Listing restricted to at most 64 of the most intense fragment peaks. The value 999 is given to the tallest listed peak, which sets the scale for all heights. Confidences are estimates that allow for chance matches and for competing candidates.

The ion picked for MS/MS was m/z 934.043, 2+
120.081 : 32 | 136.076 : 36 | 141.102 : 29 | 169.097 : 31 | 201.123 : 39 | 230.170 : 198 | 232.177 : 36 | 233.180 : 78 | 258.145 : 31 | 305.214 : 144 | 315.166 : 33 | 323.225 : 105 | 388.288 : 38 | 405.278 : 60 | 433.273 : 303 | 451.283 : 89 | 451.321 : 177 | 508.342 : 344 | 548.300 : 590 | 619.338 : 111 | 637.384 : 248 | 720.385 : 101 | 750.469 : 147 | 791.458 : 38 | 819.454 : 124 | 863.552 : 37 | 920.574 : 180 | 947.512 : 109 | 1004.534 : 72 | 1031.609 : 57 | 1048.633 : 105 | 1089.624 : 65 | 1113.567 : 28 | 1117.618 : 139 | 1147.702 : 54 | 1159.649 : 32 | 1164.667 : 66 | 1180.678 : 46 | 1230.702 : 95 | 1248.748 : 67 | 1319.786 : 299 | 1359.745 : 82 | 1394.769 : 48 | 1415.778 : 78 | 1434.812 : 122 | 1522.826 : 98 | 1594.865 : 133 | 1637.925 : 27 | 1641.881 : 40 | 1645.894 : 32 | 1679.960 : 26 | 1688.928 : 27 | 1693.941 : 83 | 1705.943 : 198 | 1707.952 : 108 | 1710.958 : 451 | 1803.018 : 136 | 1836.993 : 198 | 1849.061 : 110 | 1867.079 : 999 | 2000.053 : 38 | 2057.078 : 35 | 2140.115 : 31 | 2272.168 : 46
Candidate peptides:
- [TMTpro]-QN[Deamidated]ATVQGLIEGK[TMTpro], secure
Mods: a TMTpro tag on the N-terminus, deamidation on N2 and a TMTpro tag on K12; Calculated monoisotopic mass: 1866.0708 Da; Matched intensity: 63%; Cleavages seen: 11 of 11; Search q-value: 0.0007; Source protein: Titin (TTN, A0A9F5I8Y1); Residues: 15968-15979; Organism: Python bivittatus
Interpreted peaks: y1 = 451.321; y2 = 508.342; y3 = 637.384; y4 = 750.469; y5 = 863.552; y6 = 920.574; y7 = 1048.633; y8 = 1147.702; y9 = 1248.748; y10 = 1319.786; y11 = 1434.812; b1 = 433.273; b2 = 548.300; b3 = 619.338; b4 = 720.385; b5 = 819.454; b6 = 947.512; b7 = 1004.534; b8 = 1117.618; b9 = 1230.702; b10 = 1359.745; y7-NH3 = 1031.609; a1 = 405.278; a5 = 791.458; a8 = 1089.624; precursor = 1867.079; int(TV) = 201.123; cleaved tag = 305.214

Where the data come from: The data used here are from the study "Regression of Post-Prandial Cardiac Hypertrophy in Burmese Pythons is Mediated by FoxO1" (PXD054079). Sample species: Python bivittatus. Sample conditions: material: heart ventricle tissue; mixed: pooled feeding timepoints (TMT multiplex). Digest: trypsin. Mass spectrometer: Q Exactive HF-X. The software merged each recognised isotope cluster into one peak at charge 1.